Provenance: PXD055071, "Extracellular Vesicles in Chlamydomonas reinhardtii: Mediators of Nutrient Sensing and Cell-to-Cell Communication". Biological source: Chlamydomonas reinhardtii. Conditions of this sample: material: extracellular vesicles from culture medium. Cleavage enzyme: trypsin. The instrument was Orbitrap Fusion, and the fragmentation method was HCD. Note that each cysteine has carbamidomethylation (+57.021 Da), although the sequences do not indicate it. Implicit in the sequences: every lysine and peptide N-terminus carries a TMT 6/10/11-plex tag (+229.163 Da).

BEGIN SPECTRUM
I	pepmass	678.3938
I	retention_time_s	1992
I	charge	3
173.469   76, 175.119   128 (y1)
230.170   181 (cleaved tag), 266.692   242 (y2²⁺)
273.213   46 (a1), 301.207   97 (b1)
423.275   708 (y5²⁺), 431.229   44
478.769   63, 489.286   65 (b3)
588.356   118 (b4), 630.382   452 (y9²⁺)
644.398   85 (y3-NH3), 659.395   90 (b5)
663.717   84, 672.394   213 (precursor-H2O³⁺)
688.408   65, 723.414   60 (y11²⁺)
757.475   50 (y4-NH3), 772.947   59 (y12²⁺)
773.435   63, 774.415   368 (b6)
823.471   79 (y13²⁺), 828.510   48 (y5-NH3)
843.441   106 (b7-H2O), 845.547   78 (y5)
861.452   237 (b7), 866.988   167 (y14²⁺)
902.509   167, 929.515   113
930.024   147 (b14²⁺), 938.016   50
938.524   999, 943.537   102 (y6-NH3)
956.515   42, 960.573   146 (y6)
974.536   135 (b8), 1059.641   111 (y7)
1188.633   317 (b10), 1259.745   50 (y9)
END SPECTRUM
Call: ASTVADSIVDALEKR
Probability: 99%
PTMs: only the fixed ones | Chemical formula: C82[13C]8H155N21[15N]2O29 | Theoretical neutral mass: 2032.1570 Da | Explained intensity: 73% | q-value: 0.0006 | Order not fixed by the main ion series: A11-E13